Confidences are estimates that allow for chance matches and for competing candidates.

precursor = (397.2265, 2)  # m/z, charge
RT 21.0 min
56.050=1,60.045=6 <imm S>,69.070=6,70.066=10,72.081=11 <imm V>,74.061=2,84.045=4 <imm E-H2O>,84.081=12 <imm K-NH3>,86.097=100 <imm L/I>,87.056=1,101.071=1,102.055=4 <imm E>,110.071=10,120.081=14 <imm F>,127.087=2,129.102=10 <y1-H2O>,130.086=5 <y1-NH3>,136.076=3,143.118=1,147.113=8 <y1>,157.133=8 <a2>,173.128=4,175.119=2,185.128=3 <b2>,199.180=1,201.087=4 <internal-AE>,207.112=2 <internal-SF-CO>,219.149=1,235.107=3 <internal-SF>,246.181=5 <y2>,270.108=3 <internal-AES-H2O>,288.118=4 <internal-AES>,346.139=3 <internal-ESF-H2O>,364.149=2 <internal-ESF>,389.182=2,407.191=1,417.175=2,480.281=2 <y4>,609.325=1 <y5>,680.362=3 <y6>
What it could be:
1. IAESFVK (confidence 0.95)
Modified residues: none
Elemental formula: C37H60N8O11
Theoretical neutral mass: 792.4382 Da
Share of listed intensity explained: 81%
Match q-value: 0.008
Neutral mass: 792.438 Da
Order not fixed by the main ion series: S4-F5

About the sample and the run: Protease for the digest: trypsin. Fragmented by HCD.